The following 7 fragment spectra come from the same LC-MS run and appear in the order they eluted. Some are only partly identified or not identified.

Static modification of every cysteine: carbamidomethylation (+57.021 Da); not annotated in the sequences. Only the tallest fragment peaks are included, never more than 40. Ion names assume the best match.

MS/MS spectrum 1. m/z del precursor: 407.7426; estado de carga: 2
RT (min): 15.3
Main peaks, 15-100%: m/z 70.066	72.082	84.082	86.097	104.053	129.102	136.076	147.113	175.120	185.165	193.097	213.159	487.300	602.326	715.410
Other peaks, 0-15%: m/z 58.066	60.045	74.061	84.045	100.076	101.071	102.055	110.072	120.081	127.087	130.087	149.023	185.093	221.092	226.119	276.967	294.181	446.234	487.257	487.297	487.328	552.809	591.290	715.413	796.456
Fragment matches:
60.045	immonium S
70.066	immonium P
72.082	immonium V
84.082	immonium K-NH3
86.097	immonium L/I
175.120	y1
185.093	internal PS
185.165	a2
213.159	b2
487.297	y4
602.326	y5
715.410	y6
Top candidate: VLDKPSR
Posterior probability: 0.55

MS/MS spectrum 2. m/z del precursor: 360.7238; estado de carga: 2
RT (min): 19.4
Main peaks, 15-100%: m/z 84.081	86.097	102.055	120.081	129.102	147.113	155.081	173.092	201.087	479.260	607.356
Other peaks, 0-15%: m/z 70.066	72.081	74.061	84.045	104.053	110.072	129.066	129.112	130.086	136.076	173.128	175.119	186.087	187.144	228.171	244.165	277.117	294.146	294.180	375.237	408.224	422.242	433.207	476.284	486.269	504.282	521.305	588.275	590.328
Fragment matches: none made
Top candidate: not identified

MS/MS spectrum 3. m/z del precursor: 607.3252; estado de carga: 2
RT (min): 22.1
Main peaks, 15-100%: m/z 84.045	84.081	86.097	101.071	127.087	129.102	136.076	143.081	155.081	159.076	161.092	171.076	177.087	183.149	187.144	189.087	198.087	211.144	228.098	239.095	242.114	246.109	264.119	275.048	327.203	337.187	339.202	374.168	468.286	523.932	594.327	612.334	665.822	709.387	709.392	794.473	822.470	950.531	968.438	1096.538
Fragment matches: none made
Top candidate: no confident match

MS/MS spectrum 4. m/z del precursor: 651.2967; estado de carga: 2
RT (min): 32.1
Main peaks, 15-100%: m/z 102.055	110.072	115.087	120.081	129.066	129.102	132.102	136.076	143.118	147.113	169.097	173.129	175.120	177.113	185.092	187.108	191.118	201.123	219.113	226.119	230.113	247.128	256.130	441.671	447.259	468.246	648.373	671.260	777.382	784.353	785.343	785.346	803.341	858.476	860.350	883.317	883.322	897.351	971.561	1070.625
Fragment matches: none made
Top candidate: unidentified

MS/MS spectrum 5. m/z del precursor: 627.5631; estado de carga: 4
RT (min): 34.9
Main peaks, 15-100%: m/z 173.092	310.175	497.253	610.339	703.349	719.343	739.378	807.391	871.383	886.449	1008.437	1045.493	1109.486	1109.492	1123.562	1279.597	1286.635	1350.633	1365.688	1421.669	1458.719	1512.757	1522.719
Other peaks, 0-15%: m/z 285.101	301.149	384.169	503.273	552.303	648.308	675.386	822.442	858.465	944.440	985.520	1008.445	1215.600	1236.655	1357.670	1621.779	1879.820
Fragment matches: none made
Top candidate: unknown

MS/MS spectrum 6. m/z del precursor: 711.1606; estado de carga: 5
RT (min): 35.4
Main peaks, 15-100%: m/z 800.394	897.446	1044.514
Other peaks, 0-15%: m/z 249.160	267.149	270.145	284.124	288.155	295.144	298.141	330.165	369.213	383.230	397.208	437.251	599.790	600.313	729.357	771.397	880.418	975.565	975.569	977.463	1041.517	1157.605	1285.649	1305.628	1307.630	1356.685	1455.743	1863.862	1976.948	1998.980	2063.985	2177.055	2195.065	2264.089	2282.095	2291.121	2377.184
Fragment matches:
270.145	b3-H2O
284.124	internal PEG
288.155	b3
298.141	internal PAE
330.165	internal SLE
369.213	internal PLSA
383.230	b4-H2O
397.208	internal PEGL
437.251	y3
600.313	y4
729.357	y5
800.394	y6
880.418	y7-NH3
897.446	y7
1044.514	y8
1157.605	b12
1998.980	b19
2264.089	b22-H2O
2282.095	b22
2377.184	b23-H2O
Top candidate: SLSLEATSPLSAEKHSCTVPEGLLFPAEYYVR
Posterior probability: 0.90

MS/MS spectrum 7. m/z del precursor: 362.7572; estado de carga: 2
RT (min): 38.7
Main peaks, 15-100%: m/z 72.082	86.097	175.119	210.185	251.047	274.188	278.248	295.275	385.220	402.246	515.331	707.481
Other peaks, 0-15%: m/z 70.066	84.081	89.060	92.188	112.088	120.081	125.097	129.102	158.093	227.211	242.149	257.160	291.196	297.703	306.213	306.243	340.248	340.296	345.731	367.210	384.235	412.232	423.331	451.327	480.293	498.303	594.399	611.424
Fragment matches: none made
Top candidate: no confident match

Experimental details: This one is from Homo sapiens. Enzyme used for proteolysis: trypsin. Mass spectrometer: Q Exactive. Fragmentation method: HCD.